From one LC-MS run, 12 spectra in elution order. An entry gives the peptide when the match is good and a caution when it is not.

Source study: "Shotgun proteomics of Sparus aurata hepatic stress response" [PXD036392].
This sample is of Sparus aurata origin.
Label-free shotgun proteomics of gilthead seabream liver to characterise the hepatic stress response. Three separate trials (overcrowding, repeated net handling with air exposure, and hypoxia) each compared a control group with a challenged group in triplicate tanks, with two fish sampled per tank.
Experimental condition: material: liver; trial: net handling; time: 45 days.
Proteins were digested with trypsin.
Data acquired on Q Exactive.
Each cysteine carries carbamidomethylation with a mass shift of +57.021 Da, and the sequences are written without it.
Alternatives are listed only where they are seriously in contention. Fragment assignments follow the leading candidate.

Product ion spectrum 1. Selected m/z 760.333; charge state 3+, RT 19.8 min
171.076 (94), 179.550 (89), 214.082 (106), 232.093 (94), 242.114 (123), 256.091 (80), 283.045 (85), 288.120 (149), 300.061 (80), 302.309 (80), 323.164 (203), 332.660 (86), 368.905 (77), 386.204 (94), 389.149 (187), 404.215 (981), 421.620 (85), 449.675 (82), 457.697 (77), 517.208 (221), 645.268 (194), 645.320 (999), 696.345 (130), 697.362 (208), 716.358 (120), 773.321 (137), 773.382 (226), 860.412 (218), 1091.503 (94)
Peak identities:
| m/z | ion |
|---|---|
| 404.215 | y4 |
| 645.320 | y7 +P(ox)GA |
| 323.164 | y7²⁺ |
| 716.358 | y8 +A |
| 773.382 | y9 +G |
| 860.412 | y10 +S |
| 1091.503 | y13 +SGS |
| 242.114 | b3 +GAP(ox) |
| 517.208 | b6 +GAM(ox) |
| 645.268 | b8 +GA |
| 773.321 | b9 +Q |
| 386.204 | y4-H2O |
| 171.076 | int. P(ox)G |
| 214.082 | int. SGS-H2O |
| 232.093 | int. SGS |
| 288.120 | int. TGE |
| 389.149 | int. P(ox)GAM(ox) |
Assignment: GAP(ox)GAM(ox)GAQGATGESGSSGAP(ox)GAP(ox)GSK (0.35); or another sequence or form (0.65)

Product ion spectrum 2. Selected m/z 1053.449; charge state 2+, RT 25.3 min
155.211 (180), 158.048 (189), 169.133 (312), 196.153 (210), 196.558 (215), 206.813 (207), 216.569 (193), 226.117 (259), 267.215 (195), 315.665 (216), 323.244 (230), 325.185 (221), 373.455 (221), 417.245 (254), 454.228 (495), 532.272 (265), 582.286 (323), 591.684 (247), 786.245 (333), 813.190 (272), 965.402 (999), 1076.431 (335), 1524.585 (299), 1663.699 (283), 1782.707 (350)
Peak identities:
| m/z | ion |
|---|---|
| 417.245 | y4 |
| 532.272 | y5 +D |
| 965.402 | y9 |
| 1524.585 | y14 |
| 226.117 | b3 +GAP |
| 325.185 | b4 +V |
| 454.228 | b5 +E |
| 582.286 | b6 +Q |
| 1076.431 | y10-NH3 |
Assignment: GAPVEQDGMQQGSCEDAQAK (0.90)

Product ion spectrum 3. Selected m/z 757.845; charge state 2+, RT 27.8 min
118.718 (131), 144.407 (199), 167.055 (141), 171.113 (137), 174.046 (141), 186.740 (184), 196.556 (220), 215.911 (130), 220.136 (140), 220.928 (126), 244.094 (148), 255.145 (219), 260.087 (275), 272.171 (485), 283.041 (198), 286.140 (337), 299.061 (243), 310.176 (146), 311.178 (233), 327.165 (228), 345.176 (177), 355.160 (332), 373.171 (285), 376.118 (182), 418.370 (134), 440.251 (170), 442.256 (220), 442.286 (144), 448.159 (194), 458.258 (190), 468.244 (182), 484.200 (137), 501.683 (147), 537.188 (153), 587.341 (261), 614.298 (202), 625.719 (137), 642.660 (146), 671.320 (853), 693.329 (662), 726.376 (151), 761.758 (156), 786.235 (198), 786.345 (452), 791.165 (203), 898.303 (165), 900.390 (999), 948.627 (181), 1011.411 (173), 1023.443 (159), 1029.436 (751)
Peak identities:
| m/z | ion |
|---|---|
| 272.171 | y2 +PR |
| 614.298 | y5 +NNN |
| 671.320 | y6 +G |
| 786.345 | y7 +N(deam) |
| 900.390 | y8 +N |
| 1029.436 | y9 +E |
| 171.113 | b2 +IG |
| 286.140 | b3 +D |
| 373.171 | b4 +S |
| 255.145 | y2-NH3 |
| 1011.411 | y9-H2O |
| 355.160 | b4-H2O |
| 468.244 | b5-H2O |
| 345.176 | a4 |
| 244.094 | int. EN |
| 260.087 | int. GDS |
Assignment: IGDSLENN(deam)GNNNPR (0.98)

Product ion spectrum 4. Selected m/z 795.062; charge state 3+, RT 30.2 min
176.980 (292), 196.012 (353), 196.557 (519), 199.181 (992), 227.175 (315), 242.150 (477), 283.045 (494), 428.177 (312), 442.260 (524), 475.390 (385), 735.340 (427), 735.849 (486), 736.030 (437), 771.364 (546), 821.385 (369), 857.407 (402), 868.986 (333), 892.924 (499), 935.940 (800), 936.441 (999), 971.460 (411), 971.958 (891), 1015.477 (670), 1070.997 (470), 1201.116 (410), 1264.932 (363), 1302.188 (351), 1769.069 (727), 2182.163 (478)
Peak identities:
| m/z | ion |
|---|---|
| 735.340 | y16²⁺ |
| 821.385 | y18²⁺ +TA |
| 935.940 | y21²⁺ +SAA |
| 971.460 | y22²⁺ +A |
| 227.175 | b2 +LL |
| 442.260 | b4 +QS |
| 199.181 | a2 |
| 936.441 | y21²⁺ iso1 |
| 971.958 | y22²⁺ iso1 |
Assignment: LLQSASAATAATASSSRN(deam)SSGAASSK (0.45); or another sequence or form (0.55)

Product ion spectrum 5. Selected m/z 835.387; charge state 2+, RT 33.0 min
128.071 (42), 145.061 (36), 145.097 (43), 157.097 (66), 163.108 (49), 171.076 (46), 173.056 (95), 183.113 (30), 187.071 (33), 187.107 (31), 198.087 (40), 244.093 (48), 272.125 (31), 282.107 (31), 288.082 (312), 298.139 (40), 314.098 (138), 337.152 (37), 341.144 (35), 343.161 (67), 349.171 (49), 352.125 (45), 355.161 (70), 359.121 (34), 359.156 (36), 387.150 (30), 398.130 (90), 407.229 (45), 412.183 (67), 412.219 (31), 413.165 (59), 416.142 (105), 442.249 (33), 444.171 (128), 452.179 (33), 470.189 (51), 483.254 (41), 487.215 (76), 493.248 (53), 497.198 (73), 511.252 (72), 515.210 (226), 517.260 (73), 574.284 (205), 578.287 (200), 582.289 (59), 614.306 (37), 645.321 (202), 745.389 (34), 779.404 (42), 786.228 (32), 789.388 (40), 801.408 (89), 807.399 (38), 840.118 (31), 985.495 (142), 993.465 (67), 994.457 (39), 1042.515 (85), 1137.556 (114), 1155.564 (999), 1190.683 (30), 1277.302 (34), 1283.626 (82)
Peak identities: no assignments
Assignment: unassigned

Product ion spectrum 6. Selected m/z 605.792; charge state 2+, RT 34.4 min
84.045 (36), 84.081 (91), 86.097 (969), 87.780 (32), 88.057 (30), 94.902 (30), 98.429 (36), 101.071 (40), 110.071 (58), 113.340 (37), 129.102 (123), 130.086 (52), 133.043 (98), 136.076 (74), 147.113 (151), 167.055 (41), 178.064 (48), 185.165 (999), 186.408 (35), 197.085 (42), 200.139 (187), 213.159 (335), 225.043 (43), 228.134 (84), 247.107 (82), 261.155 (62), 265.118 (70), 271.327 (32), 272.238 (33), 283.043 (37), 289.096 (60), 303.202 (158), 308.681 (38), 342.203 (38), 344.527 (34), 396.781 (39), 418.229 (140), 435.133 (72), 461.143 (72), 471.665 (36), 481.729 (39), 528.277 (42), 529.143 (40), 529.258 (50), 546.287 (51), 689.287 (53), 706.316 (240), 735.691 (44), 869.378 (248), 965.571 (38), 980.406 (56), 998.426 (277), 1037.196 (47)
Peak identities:
| m/z | ion |
|---|---|
| 147.113 | y1 +K |
| 303.202 | y3 +GV |
| 418.229 | y4 +N(deam) |
| 546.287 | y5 +Q |
| 706.316 | y6 +C |
| 869.378 | y7 +Y |
| 998.426 | y8 +E |
| 213.159 | b2 +LV |
| 342.203 | b3 +E |
| 129.102 | y1-H2O |
| 130.086 | y1-NH3 |
| 529.258 | y5-NH3 |
| 689.287 | y6-NH3 |
| 980.406 | y8-H2O |
| 185.165 | a2 |
| 289.096 | int. CQ |
| 461.143 | int. CQN(deam)G |
| 84.045 | E-H2O immonium |
| 84.081 | K-NH3 immonium |
| 86.097 | L/I immonium |
| 101.071 | Q immonium |
| 133.043 | C(cam) immonium |
| 136.076 | Y immonium |
Assignment: LVEYCQN(deam)GVK (0.99)

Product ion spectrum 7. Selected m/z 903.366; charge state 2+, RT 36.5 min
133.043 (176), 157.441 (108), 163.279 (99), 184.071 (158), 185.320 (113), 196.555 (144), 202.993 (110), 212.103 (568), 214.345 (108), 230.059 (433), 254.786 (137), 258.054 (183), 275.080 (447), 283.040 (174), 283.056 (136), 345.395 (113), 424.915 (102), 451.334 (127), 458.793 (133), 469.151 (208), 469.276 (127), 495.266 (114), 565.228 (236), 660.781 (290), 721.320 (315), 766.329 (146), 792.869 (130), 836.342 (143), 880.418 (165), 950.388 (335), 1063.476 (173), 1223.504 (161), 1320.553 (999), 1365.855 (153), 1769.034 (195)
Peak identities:
| m/z | ion |
|---|---|
| 565.228 | y4 |
| 721.320 | y6 +GV |
| 836.342 | y7 +N(deam) |
| 950.388 | y8 +N |
| 1063.476 | y9 +L |
| 1223.504 | y10 +C |
| 1320.553 | y11 +P |
| 660.781 | y11²⁺ |
| 766.329 | y13²⁺ +PN |
| 275.080 | b2 +CN |
| 258.054 | b2-NH3 |
| 469.151 | b4-NH3 |
| 133.043 | a1 |
| 212.103 | int. NP |
Assignment: CNPNPCLNN(deam)GVCEEK (0.98)

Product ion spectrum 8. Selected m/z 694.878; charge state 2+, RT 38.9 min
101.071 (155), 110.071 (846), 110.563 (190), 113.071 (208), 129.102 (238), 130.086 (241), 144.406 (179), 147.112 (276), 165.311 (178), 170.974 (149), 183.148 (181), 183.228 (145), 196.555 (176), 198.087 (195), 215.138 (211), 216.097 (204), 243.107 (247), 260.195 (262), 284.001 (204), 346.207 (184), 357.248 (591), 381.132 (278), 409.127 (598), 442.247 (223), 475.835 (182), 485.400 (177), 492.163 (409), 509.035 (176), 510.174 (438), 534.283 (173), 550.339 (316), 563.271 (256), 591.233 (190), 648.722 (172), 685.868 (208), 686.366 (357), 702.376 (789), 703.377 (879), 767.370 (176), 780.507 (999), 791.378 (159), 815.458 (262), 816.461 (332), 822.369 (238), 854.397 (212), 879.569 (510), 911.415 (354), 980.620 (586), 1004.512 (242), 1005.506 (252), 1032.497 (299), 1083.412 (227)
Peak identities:
| m/z | ion |
|---|---|
| 147.112 | y1 +K |
| 260.195 | y2 +L |
| 357.248 | y3 +P |
| 780.507 | y7 |
| 879.569 | y8 +V |
| 980.620 | y9 +T |
| 409.127 | b3 +CQ(-nh3)H |
| 510.174 | b4 +T |
| 822.369 | b7 +VGR |
| 1032.497 | b9 +PL |
| 129.102 | y1-H2O |
| 130.086 | y1-NH3 |
| 550.339 | y10-H2O²⁺ |
| 492.163 | b4-H2O |
| 591.233 | b5-H2O |
| 381.132 | a3 |
| 685.868 | precursor-H2O²⁺ |
| 686.366 | precursor-NH3²⁺ |
| 110.071 | H immonium |
Assignment: CQ(-nh3)HTVGRPLPLK (0.75); or another sequence or form (0.25)

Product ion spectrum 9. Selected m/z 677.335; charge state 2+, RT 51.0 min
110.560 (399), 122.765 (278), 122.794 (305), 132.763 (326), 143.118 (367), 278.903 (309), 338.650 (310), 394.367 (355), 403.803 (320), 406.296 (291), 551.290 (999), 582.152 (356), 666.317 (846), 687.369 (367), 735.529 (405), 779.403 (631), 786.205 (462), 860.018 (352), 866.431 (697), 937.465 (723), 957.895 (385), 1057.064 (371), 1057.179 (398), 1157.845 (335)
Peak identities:
| m/z | ion |
|---|---|
| 551.290 | y4 |
| 666.317 | y5 +N(deam) |
| 779.403 | y6 +L |
| 866.431 | y7 +S |
| 937.465 | y8 +A |
Assignment: LSSEASLN(deam)NYVR (0.85); or another sequence or form (0.15)

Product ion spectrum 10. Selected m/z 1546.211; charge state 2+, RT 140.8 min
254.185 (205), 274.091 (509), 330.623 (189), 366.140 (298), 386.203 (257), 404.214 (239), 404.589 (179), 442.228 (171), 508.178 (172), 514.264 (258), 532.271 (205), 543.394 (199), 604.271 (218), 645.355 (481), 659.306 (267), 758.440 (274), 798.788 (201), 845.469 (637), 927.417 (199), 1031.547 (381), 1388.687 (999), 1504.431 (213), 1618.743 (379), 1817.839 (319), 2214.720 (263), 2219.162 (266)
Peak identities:
| m/z | ion |
|---|---|
| 404.214 | y3 +QEK |
| 532.271 | y4 +Q |
| 645.355 | y5 +L |
| 758.440 | y6 +L |
| 845.469 | y7 +S |
| 1031.547 | y8 +W |
| 1388.687 | y11 +PEM |
| 1618.743 | y13 +DD |
| 1817.839 | y15 +AQ |
| 659.306 | b7 |
| 386.203 | y3-H2O |
| 514.264 | y4-H2O |
Assignment: LSSAGGWTGQESLAQDDPEMWSLLQQEK (0.90)

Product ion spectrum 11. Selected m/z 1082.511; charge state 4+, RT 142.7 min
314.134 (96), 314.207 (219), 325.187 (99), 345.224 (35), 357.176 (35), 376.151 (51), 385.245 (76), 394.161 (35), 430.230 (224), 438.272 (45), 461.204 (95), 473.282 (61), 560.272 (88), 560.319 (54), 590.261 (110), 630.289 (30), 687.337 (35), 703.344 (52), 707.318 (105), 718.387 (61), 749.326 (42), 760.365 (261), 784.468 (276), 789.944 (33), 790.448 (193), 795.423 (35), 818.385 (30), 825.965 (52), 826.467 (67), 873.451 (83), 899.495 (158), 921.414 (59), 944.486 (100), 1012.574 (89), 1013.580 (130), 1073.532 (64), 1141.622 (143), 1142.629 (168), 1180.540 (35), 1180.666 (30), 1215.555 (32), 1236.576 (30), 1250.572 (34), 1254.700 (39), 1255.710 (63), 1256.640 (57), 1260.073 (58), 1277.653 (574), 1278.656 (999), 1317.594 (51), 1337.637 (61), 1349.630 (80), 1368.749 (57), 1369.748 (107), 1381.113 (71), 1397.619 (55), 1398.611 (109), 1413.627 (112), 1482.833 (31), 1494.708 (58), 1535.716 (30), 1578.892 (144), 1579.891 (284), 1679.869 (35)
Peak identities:
| m/z | ion |
|---|---|
| 430.230 | y4 |
| 590.261 | y5 +C |
| 703.344 | y6 +L |
| 760.365 | y7 +G |
| 873.451 | y8 +L |
| 944.486 | y9 +A |
| 1073.532 | y10 +E |
| 1337.637 | y12 +TY |
| 749.326 | b7 |
| 1180.540 | b21²⁺ |
| 1381.113 | b25²⁺ |
| 1250.572 | b23-H2O²⁺ |
| 1535.716 | b28-H2O²⁺ |
Assignment: CFEAAGLKPGDVDVVELHDCFSANELITYEALGLCPEGK at M+3 (0.75); or CFEAAGLKPGDVDVVELHDCFSAN(deam)ELITYEALGLCPEGK at M+2 (0.15)
Either deamidation, or the instrument picked a heavier isotope.

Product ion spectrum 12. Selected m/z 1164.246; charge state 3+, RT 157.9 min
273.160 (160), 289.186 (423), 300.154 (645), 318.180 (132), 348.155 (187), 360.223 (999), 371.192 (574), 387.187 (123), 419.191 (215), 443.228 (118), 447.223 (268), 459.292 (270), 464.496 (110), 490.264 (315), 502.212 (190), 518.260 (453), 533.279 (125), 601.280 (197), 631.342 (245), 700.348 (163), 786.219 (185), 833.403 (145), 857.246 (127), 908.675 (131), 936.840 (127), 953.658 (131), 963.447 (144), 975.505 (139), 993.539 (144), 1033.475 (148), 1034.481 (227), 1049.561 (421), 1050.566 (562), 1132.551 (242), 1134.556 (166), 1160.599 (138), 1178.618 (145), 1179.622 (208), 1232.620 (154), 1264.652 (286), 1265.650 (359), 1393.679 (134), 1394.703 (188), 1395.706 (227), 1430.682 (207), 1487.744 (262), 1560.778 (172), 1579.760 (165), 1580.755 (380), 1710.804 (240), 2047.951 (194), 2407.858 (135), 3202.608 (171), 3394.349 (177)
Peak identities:
| m/z | ion |
|---|---|
| 289.186 | y3 +AAK |
| 360.223 | y4 +A |
| 459.292 | y5 +V |
| 1049.561 | y10 |
| 1264.652 | y12 +SQ |
| 1579.760 | y15 +GEE |
| 2047.951 | y19 |
| 1430.682 | y27²⁺ |
| 1560.778 | y29²⁺ +FI |
| 300.154 | b3 +AVE |
| 371.192 | b4 +A |
| 518.260 | b5 +F |
| 631.342 | b6 +I |
| 833.403 | b8 +DS |
| 1033.475 | b10 +AE |
| 1132.551 | b11 +V |
| 975.505 | y9-NH3 |
| 1160.599 | y11-NH3 |
| 490.264 | a5 |
| 318.180 | int. IGF |
| 348.155 | int. EAF |
| 387.187 | int. IDSA |
| 447.223 | int. VEAF |
| 1265.650 | y12 iso1 |
Assignment: AVEAFIDSAEVVVIGFLEGEESQGYQELVAAAK and a sodium ion in place of a proton (+21.982 Da), position not fixed by the fragments (0.40); or another sequence or form (0.60)